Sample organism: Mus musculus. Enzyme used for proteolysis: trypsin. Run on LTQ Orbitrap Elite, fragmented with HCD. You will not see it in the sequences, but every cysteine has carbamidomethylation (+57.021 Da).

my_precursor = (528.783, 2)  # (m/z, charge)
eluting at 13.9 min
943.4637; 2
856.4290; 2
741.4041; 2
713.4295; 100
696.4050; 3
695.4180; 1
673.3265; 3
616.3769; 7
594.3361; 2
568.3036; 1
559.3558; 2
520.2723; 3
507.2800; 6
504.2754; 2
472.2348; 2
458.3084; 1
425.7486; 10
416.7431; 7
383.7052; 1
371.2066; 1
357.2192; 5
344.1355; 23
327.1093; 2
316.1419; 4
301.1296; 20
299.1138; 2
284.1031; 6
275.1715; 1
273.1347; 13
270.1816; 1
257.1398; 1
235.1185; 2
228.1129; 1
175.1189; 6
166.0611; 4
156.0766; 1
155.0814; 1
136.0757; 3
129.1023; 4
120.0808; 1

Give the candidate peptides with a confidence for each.
(carb)-YHPGTVALR
Estimated confidence: 0.85

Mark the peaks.
175.1189 -> y1 | 458.3084 -> y4 | 559.3558 -> y5 | 616.3769 -> y6 | 713.4295 -> y7 | 357.2192 -> y7(2+) | 425.7486 -> y8(2+) | 344.1355 -> b2 | 695.4180 -> y7-H2O | 696.4050 -> y7-NH3 | 416.7431 -> y8-H2O(2+) | 316.1419 -> a2 | 520.2723 -> prec-NH3(2+) | 155.0814 -> int. PG | 235.1185 -> int. HP | 136.0757 -> imm Y

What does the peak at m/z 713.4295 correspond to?
Peak m/z 713.4295 -> y7: the last 7 residues (PGTVALR), charge 1+.

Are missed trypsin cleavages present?
No.

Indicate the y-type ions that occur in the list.
y1, y4, y5, y6, y7 and y8.